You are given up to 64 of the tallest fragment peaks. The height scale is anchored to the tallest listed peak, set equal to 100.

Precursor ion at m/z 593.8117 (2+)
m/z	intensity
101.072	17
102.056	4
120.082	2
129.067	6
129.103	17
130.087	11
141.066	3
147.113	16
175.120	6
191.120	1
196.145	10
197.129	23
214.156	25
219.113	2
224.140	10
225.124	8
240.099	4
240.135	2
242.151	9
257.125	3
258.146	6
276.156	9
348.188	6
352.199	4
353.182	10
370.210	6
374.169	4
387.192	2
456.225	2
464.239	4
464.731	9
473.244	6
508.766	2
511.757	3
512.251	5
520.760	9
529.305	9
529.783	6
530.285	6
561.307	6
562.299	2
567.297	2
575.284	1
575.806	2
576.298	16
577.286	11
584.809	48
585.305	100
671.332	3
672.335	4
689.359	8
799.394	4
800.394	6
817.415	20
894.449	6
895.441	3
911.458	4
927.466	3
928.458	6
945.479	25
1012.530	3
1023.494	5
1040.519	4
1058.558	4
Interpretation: QLQQQREEK (0.99)
Modified residues: none; Calculated monoisotopic mass: 1185.6102 Da; Bond coverage: 7 of 8; Neutral mass: 1185.609 Da
Annotated peaks: 101.072 = a1; 102.056 = imm(E); 129.103 = y1-H2O; 130.087 = y1-NH3; 147.113 = y1; 214.156 = a2; 224.140 = b2-H2O; 225.124 = b2-NH3; 242.151 = b2; 257.125 = internal-QQ; 258.146 = y2-H2O; 276.156 = y2; 352.199 = b3-H2O; 353.182 = b3-NH3; 370.210 = b3; 387.192 = y3-H2O; 464.239 = y7-H2O 2+; 464.731 = y7-NH3 2+; 473.244 = y7 2+; 511.757 = b8-H2O 2+; 512.251 = b8-NH3 2+; 520.760 = b8 2+; 529.783 = y8 2+; 530.285 = y8 2+ 13C; 561.307 = y4; 584.809 = precursor-H2O 2+; 585.305 = precursor-NH3 2+; 672.335 = y5-NH3; 689.359 = y5; 800.394 = y6-NH3; 817.415 = y6; 894.449 = b7-NH3; 911.458 = b7; 927.466 = y7-H2O; 928.458 = y7-NH3; 945.479 = y7; 1023.494 = b8-NH3; 1040.519 = b8; 1058.558 = y8

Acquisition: Taxon: Homo sapiens. Recorded for this sample: material: cells; extract: HLA class I bound peptides (immunoprecipitation); fraction: SCX fraction 1. Acquired with HCD fragmentation.